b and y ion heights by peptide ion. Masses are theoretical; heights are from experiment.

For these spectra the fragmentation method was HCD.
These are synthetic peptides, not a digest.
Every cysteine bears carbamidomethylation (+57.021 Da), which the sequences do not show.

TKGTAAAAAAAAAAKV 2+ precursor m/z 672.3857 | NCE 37
118.086/2(y1)  230.150/71(b2)  246.181/100(y2)  287.171/21(b3)  317.218/34(y3)
336.687/4(b8^2+)  372.206/21(b9^2+)  388.255/23(y4)  407.725/37(b10^2+)  443.243/34(b11^2+)
459.293/28(y5)  478.762/6(b12^2+)  601.330/32(b7)  621.862/9(y15^2+)  743.405/48(b9)
814.442/54(b10)  885.479/48(b11)  956.516/34(b12)  1027.553/11(b13)  1057.600/6(y13)
1098.590/10(b14)  1114.621/51(y14)

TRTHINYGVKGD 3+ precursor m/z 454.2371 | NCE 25
191.066/15(y2)  248.635/15(b4^2+)  305.177/23(b5^2+)  319.161/15(y3)  362.198/62(b6^2+)
433.224/8(y8^2+)  443.730/15(b7^2+)  472.241/31(b8^2+)  475.251/31(y5)  496.263/100(b4)
521.775/15(b9^2+)  609.347/15(b5)  638.314/38(y6)  752.357/46(y7)

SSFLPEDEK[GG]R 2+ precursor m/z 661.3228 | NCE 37
175.071/3(b2)  175.119/7(y1)  322.140/10(b3)  417.257/11(y2)  444.215/15(y6^2+)
546.299/14(y3)  661.319/15(b6)  790.369/12(y5)  887.422/100(y6)  1000.506/7(y7)
1147.574/2(y8)

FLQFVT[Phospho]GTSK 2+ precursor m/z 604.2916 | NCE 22
147.113/11(y1)  234.145/6(y2)  261.160/74(b2)  389.218/54(b3)  392.214/17(y4)
474.215/69(y8^2+)  530.757/18(y9^2+)  536.287/15(b4)  573.228/25(y5)  635.355/8(b5)
672.296/21(y6)  819.365/100(y7)  947.423/44(y8)  1060.507/9(y9)

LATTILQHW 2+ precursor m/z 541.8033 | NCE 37
185.128/42(b2)  205.097/12(y1)  286.176/5(b3)  342.156/100(y2)  348.695/1(y5^2+)
387.224/4(b4)  470.215/12(y3)  500.308/2(b5)  583.299/31(y4)  696.383/20(y5)
797.430/10(y6)  898.478/10(y7)  969.515/6(y8)

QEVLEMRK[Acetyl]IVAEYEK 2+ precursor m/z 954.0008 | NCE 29
147.113/58(y1)  258.108/45(b2)  276.155/57(y2)  357.177/15(b3)  439.219/100(y3)
528.779/20(b8^2+)  568.261/49(y4)  585.321/53(b9^2+)  634.855/14(b10^2+)  639.298/78(y5)
670.374/19(b11^2+)  734.895/17(b12^2+)  738.367/45(y6)  825.450/51(y13^2+)  1169.635/55(b9)
1268.703/76(b10)  1339.740/50(b11)  1437.741/18(y11)  1468.783/99(b12)  1760.889/18(b14)

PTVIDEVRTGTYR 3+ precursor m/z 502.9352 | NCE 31
175.119/5(y1)  199.108/15(b2)  298.176/4(b3)  426.738/19(y7^2+)  491.259/17(y8^2+)
526.287/1(b5)  548.773/16(y9^2+)  597.299/3(y5)  605.315/44(y10^2+)  654.849/86(y11^2+)
705.373/100(y12^2+)

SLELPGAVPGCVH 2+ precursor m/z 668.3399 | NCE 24
156.077/2(y1)  201.123/18(b2)  330.166/59(b3)  443.250/25(b4)  447.219/27(y9^2+)
503.761/12(y10^2+)  540.303/2(b5)  568.282/2(y11^2+)  569.250/32(y5)  668.318/15(y6)
739.356/1(y7)  767.430/8(b8)  796.377/5(y8)  893.430/100(y9)  1006.514/5(y10)
1135.556/3(y11)

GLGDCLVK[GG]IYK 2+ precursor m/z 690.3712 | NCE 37
147.113/45(y1)  171.113/55(b2)  228.134/16(b3)  310.176/75(y2)  343.161/12(b4)
423.260/42(y3)  503.192/6(b5)  519.294/31(y7^2+)  576.808/1(y8^2+)  605.318/2(y9^2+)
616.276/5(b6)  665.398/100(y4)  715.344/5(b7)  764.466/80(y5)  877.551/42(y6)
957.482/4(b8)  1037.581/26(y7)  1070.566/2(b9)  1152.608/10(y8)  1209.630/31(y9)

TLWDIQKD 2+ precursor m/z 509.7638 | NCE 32
134.045/1(y1)  215.139/35(b2)  262.140/37(y2)  390.198/18(y3)  401.218/2(b3)
402.698/3(y6^2+)  503.282/22(y4)  516.245/5(b4)  618.309/38(y5)  804.389/100(y6)
917.473/3(y7)

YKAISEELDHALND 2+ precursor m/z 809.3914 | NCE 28
248.088/27(y2)  292.166/74(b2)  361.172/15(y3)  363.203/39(b3)  432.209/8(y4)
476.287/30(b4)  569.268/18(y5)  593.791/19(b10^2+)  629.309/59(b11^2+)  684.295/14(y6)
685.851/49(b12^2+)  727.860/32(y13^2+)  742.873/48(b13^2+)  797.379/8(y7)  821.404/12(b7)
926.421/17(y8)  934.488/6(b8)  1049.515/14(b9)  1055.464/18(y9)  1142.496/100(y10)
1186.574/17(b10)  1255.580/46(y11)  1257.611/24(b11)  1326.617/100(y12)  1370.695/17(b12)

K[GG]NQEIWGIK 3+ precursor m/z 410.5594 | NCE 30
147.113/47(y1)  179.098/6(b2^2+)  252.152/3(y4^2+)  260.197/16(y2)  307.648/2(b4^2+)
317.218/50(y3)  357.188/38(b2)  373.216/3(y6^2+)  485.247/18(b3)  503.298/100(y4)
614.289/22(b4)  616.382/46(y5)  745.424/27(y6)  873.483/5(y7)  970.474/2(b7)

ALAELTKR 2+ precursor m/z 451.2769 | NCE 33
175.119/13(y1)  185.128/31(b2)  256.166/5(b3)  259.176/2(y4^2+)  303.214/2(y2)
323.698/4(y5^2+)  359.216/20(y6^2+)  385.208/2(b4)  404.262/15(y3)  415.758/13(y7^2+)
517.346/29(y4)  646.388/36(y5)  717.425/100(y6)  830.509/3(y7)